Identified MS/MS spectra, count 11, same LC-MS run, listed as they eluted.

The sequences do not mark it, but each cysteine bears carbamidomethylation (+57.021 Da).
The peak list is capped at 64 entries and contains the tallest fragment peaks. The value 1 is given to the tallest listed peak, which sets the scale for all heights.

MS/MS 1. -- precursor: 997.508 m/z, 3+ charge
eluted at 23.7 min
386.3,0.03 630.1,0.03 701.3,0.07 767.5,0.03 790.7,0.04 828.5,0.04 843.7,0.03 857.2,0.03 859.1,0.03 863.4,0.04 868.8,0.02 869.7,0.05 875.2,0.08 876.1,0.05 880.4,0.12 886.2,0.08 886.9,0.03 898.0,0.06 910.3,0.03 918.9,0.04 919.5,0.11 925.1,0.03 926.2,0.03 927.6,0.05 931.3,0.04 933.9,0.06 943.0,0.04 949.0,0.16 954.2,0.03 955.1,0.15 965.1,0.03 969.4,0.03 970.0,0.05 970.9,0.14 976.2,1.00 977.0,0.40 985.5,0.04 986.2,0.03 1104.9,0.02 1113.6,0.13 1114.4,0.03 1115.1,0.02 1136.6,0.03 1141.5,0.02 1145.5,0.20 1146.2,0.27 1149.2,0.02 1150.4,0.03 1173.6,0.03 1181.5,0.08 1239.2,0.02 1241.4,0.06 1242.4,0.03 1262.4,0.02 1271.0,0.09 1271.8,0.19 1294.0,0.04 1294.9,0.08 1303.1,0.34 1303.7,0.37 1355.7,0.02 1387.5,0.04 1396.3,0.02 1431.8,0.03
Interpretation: KAGEPFAPGANPM[Oxidation]HGRDTHGALASLSSVAK
How sure: 0.90
Competing matches: none
Assignments: 976.2 y19^2, 1145.5 y23^2, 1303.1 y26^2, 1431.8 y29^2, 630.1 b6, 701.3 b7, 926.2 b10, 1150.4 b23^2, 886.2 b27-H2O^3

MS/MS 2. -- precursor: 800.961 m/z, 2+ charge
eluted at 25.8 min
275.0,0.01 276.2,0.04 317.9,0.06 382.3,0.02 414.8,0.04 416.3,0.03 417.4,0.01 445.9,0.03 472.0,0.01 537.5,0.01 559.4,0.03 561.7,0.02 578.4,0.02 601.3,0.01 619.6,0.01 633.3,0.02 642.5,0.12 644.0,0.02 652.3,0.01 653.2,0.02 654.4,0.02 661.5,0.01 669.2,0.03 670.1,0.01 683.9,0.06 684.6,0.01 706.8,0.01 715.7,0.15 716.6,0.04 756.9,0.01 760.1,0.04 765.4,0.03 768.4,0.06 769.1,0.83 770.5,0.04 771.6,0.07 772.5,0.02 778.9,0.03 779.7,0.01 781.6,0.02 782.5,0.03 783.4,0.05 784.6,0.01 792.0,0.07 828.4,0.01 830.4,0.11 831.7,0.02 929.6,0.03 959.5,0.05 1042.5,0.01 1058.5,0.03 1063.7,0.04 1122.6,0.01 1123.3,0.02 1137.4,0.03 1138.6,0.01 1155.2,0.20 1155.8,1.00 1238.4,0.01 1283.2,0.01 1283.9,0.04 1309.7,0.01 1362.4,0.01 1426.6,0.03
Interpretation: AVM[Oxidation]KPVEGTILTVAR
How sure: 0.99
Competing matches: none
Assignments: 559.4 y5, 830.4 y8, 959.5 y9, 1058.5 y10, 1155.8 y11, 1283.9 y12, 715.7 y13^2, 765.4 y14^2, 771.6 b7, 929.6 b9, 642.5 b6 or y12^2, 792.0 precursor-H2O^2, 772.5 b7 isotope

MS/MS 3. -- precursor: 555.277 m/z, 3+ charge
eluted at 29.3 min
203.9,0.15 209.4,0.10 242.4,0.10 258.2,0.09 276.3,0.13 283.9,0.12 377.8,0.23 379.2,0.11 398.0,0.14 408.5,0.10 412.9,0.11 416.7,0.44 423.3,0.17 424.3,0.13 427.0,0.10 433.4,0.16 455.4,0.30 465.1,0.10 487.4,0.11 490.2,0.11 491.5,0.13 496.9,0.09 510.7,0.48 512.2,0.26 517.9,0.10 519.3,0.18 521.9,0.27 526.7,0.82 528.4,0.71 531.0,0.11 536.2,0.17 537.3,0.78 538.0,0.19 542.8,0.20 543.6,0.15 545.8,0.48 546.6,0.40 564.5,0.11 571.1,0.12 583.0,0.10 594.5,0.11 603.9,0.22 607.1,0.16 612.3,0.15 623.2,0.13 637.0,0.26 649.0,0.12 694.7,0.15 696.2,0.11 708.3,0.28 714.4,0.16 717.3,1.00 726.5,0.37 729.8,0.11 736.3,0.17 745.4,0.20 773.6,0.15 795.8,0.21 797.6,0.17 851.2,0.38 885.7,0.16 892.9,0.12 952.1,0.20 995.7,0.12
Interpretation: LVEAVAETDEALM[Oxidation]EK
How sure: 0.99
Competing matches: none
Assignments: 536.2 y4, 607.1 y5, 736.3 y6, 851.2 y7, 952.1 y8, 726.5 y13^2, 512.2 b5, 694.7 b13^2

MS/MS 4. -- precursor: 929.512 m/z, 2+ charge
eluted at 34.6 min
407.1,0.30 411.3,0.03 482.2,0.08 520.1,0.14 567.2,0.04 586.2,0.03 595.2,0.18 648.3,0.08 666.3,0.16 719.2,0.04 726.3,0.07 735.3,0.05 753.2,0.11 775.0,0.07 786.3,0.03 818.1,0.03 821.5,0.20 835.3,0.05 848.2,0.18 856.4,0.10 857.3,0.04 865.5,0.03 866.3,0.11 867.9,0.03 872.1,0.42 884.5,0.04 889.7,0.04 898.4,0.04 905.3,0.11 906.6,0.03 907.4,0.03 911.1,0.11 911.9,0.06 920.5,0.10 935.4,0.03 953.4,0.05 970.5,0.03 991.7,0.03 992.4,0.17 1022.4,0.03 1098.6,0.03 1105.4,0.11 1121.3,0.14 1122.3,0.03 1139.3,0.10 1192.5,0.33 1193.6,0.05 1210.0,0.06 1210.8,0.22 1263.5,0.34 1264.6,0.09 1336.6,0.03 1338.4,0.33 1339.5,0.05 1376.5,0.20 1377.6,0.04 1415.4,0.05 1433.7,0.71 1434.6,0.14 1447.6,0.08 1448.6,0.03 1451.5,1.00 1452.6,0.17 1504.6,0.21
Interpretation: DTHGALASLSSVAKIPYK
How sure: 0.99
Competing matches: none
Assignments: 407.1 y3, 520.1 y4, 648.3 y5, 719.2 y6, 905.3 y8, 992.4 y9, 1105.4 y10, 1192.5 y11, 1263.5 y12, 1376.5 y13, 1447.6 y14, 1504.6 y15, 821.5 y16^2, 872.1 y17^2, 595.2 b6, 666.3 b7, 753.2 b8, 866.3 b9, 953.4 b10, 1139.3 b12, 1338.4 b14, 1451.5 b15, 856.4 b17^2, 735.3 b8-H2O, 848.2 b9-H2O, 935.4 b10-H2O, 1022.4 b11-H2O, 1121.3 b12-H2O, 1433.7 b15-H2O, 567.2 a6, 920.5 precursor-H2O^2, 1122.3 b12-H2O isotope, 1193.6 y11 isotope, 1264.6 y12 isotope, 1339.5 b14 isotope, 1377.6 y13 isotope, 1434.6 b15-H2O isotope, 1448.6 y14 isotope, 1452.6 b15 isotope

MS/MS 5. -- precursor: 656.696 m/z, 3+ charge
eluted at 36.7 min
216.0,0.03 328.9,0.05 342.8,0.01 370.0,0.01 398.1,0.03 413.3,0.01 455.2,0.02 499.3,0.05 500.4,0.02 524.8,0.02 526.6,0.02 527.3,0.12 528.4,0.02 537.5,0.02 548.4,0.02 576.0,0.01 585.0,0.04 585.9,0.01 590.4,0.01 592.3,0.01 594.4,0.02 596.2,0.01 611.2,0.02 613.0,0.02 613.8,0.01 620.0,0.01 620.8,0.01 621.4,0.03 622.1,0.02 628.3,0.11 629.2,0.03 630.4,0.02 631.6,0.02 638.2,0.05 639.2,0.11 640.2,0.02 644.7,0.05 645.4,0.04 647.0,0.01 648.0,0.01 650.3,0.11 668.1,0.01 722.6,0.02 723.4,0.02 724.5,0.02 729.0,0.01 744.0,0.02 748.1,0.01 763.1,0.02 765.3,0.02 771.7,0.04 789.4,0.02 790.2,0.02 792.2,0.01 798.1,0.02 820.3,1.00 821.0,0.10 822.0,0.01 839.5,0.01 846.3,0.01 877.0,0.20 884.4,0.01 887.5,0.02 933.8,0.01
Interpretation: TNIPVGELLEKEQTQLR
How sure: 0.90
Competing matches: none
Assignments: 645.4 y5, 722.6 y12^2, 820.3 y14^2, 877.0 y15^2, 585.0 y15^3, 216.0 b2, 499.3 y4-H2O, 628.3 y5-NH3, 500.4 y4-H2O isotope

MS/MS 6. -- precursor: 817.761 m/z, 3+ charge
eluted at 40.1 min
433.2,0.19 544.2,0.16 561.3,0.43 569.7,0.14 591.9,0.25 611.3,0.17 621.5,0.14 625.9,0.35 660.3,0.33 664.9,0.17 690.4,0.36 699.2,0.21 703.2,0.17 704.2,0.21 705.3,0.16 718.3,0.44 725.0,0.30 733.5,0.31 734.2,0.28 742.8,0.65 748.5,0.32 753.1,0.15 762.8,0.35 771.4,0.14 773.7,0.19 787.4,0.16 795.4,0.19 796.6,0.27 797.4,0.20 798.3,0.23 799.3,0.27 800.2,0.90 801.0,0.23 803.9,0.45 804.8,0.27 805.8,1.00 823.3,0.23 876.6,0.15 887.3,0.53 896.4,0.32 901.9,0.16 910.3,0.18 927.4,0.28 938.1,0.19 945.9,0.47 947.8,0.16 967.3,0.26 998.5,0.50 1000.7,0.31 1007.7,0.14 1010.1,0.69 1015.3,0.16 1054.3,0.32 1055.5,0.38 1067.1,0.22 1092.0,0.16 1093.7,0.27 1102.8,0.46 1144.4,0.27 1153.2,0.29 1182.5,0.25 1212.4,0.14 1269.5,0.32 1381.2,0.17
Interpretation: LTFFRVYAGTLQSGSYVQNATK
How sure: 0.99
Competing matches: none
Assignments: 433.2 y4, 561.3 y5, 660.3 y6, 823.3 y7, 967.3 y9, 1054.3 y10, 1182.5 y11, 591.9 y11^2, 762.8 y15^2, 927.4 b7, 998.5 b8, 1055.5 b9, 1269.5 b11, 742.8 b13^2, 771.4 b14^2, 896.4 b16^2, 945.9 b17^2, 1010.1 b18^2, 1067.1 b19^2, 1102.8 b20^2, 1153.2 b21^2, 544.2 y5-NH3, 805.8 b15-H2O^2, 887.3 b16-H2O^2, 1093.7 b20-H2O^2, 699.2 b12^2 or y13^2

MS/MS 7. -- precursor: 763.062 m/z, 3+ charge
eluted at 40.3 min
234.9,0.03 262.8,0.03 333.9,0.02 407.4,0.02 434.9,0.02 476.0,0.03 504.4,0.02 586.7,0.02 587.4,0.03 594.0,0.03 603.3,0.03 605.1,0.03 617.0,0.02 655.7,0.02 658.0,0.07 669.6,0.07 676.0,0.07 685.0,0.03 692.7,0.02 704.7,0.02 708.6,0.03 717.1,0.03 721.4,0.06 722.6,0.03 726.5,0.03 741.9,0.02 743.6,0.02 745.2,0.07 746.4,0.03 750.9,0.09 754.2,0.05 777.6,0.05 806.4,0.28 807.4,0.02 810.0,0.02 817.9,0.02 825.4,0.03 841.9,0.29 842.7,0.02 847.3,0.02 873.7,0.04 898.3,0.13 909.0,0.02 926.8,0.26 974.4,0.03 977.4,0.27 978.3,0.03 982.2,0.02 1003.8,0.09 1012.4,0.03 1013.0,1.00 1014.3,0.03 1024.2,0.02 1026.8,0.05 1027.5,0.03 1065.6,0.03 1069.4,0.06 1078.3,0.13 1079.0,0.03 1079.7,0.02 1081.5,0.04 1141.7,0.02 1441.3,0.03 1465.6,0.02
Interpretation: MMATGIAGIGLATDSMSAVKYAK
How sure: 0.90
Competing matches: none
Assignments: 692.7 y13^2, 721.4 y14^2, 806.4 y16^2, 841.9 y17^2, 898.3 y18^2, 926.8 y19^2, 977.4 y20^2, 1013.0 y21^2, 1078.3 y22^2, 262.8 b2, 333.9 b3, 434.9 b4, 605.1 b6, 676.0 b7, 1003.8 y21-H2O^2, 658.0 b7-H2O, 234.9 a2

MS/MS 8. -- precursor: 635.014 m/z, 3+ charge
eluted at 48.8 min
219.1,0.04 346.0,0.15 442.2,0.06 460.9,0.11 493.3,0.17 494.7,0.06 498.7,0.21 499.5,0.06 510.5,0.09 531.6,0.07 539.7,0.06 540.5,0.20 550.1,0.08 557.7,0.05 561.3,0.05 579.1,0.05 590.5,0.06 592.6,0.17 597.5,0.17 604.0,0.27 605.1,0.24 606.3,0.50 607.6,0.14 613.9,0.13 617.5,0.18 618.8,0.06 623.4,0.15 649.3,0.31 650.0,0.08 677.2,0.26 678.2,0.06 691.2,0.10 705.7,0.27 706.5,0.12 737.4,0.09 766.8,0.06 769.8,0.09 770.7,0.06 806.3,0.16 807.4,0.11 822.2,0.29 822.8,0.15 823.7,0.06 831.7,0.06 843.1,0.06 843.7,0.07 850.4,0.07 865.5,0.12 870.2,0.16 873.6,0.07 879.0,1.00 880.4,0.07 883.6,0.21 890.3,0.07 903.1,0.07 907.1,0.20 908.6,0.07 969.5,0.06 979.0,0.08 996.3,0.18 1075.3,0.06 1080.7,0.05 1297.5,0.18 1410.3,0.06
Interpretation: IQGITEQILTEALM[Oxidation]QAK
How sure: 0.99
Competing matches: none
Assignments: 346.0 y3, 493.3 y4, 606.3 y5, 677.2 y6, 806.3 y7, 907.1 y8, 510.5 y9^2, 442.2 b8^2, 996.3 b9, 498.7 b9^2, 613.9 b11^2, 1297.5 b12, 649.3 b12^2, 705.7 b13^2, 879.0 b16^2, 890.3 y8-NH3, 737.4 y13-H2O^2, 678.2 y6 isotope, 807.4 y7 isotope

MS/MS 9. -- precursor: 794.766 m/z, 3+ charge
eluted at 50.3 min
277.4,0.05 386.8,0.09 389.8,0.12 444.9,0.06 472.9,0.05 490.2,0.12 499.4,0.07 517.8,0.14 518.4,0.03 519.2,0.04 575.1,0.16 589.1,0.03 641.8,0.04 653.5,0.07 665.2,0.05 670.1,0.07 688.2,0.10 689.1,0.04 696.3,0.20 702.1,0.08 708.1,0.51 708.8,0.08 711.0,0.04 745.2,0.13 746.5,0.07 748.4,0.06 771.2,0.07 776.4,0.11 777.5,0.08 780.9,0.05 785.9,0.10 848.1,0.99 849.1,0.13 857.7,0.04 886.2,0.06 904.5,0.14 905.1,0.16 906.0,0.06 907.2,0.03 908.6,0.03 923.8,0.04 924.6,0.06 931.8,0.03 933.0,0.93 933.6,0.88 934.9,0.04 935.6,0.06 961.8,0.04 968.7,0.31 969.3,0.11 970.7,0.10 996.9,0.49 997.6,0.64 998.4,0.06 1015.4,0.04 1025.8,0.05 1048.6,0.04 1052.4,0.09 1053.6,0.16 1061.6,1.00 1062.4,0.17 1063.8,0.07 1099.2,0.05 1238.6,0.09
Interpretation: FLEGAGLTQNISYVLTTAEKAR
How sure: 0.90
Competing matches: none
Assignments: 776.4 y7, 1238.6 y11, 848.1 y15^2, 904.5 y16^2, 933.0 y17^2, 968.7 y18^2, 996.9 y19^2, 1061.6 y20^2, 708.1 y20^3, 575.1 b6, 688.2 b7, 905.1 b17^2, 1052.4 y20-H2O^2, 670.1 b7-H2O, 771.2 b8-H2O, 689.1 b7 isotope

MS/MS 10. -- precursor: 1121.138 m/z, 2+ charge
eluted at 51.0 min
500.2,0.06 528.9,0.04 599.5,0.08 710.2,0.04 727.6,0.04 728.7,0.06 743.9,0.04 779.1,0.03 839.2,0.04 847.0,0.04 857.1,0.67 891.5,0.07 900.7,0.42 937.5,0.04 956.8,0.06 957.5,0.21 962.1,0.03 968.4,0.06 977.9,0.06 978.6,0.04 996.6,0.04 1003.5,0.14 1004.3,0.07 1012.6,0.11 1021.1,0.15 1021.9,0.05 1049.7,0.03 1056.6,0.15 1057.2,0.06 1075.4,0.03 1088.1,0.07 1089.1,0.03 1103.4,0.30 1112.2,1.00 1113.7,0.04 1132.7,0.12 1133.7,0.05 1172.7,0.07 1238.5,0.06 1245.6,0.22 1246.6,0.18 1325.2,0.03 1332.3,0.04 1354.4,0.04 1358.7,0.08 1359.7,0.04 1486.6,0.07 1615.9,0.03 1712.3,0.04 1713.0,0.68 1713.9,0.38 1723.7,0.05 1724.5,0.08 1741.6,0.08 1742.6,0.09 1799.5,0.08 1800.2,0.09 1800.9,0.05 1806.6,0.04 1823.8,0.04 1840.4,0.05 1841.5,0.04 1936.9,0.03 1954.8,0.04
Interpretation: EAQLSPEQILEFEKVVILR
How sure: 0.99
Competing matches: none
Assignments: 500.2 y4, 599.5 y5, 727.6 y6, 1003.5 y8, 1132.7 y9, 1245.6 y10, 1358.7 y11, 743.9 y12^2, 1615.9 y13, 1713.0 y14, 857.1 y14^2, 1800.2 y15, 900.7 y15^2, 957.5 y16^2, 1021.1 y17^2, 1056.6 y18^2, 996.6 b9, 1238.5 b11, 1741.6 b15, 978.6 b9-H2O, 1723.7 b15-H2O, 1823.8 b16-NH3, 1936.9 b17-NH3, 1112.2 precursor-H2O^2, 1133.7 y9 isotope, 1246.6 y10 isotope, 1359.7 y11 isotope, 1713.9 y14 isotope, 1742.6 b15 isotope

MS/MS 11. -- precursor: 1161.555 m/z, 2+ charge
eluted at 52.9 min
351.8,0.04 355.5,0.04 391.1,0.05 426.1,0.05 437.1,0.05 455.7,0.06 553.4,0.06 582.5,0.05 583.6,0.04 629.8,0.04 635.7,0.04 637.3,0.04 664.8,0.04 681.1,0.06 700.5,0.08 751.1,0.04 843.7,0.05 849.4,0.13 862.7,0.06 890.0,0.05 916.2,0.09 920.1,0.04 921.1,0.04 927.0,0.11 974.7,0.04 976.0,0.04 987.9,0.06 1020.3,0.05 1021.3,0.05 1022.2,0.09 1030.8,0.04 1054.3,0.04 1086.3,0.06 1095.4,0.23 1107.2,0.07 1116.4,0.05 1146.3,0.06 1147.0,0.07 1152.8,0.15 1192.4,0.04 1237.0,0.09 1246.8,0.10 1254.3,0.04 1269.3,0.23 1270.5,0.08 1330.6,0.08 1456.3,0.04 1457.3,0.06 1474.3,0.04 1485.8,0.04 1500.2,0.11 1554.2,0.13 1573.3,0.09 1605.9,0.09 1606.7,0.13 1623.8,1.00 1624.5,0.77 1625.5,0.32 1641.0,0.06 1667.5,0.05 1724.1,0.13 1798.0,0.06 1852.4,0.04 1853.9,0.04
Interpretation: QVGSVEVPQEAFMAVLKMDED
How sure: 0.90
Competing matches: none
Assignments: 637.3 y5, 849.4 y7, 1269.3 y11, 1623.8 y14, 976.0 y17^2, 1095.4 b20^2, 1606.7 y14-NH3, 1152.8 precursor-H2O^2

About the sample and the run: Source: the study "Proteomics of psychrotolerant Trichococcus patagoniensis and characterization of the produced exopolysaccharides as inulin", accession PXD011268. The sample analysed here came from Trichococcus patagoniensis. Sample details: strain: DSM 18806T; material: cells; treatment: growth at 30 °C; extract: French press lysate, in-gel tryptic digest; fraction: gel slice a. Digest: trypsin. Mass spectrometer LTQ Orbitrap, fragmentation CID. Low-resolution MS/MS; allow 0.5 m/z on fragment masses.